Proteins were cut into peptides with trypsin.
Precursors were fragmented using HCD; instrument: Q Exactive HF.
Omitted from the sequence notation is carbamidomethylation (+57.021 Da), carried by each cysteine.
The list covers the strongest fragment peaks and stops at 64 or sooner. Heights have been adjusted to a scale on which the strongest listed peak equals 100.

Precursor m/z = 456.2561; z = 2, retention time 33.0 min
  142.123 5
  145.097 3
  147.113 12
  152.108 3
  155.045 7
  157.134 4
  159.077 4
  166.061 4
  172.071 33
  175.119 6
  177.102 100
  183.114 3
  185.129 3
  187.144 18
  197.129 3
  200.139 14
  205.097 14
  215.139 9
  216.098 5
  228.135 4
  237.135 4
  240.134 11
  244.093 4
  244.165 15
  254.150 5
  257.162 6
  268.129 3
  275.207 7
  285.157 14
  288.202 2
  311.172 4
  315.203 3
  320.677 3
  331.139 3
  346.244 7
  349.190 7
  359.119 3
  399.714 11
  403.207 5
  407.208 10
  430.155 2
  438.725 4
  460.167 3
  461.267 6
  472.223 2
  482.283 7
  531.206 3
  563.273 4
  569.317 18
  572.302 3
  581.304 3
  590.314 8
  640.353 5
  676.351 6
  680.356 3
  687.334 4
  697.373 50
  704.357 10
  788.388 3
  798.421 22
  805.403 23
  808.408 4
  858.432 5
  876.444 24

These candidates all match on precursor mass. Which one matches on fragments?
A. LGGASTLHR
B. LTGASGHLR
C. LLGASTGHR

Candidate B: LTGASGHLR.

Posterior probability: 0.99
Identified fragments: y7 = 697.373 | y8 = 798.421 | y5 = 569.317 | a2 = 187.144 | a3 = 244.165 | y5(2+) = 285.157 | y8(2+) = 399.714 | b2 = 215.139 | y4 = 482.283 | y7(2+) = 349.190 | y1 = 175.119 | y6 = 640.353 | b3-H2O = 254.150 | int(GAS) = 216.098 | b2-H2O = 197.129 | y6(2+) = 320.677 | y2 = 288.202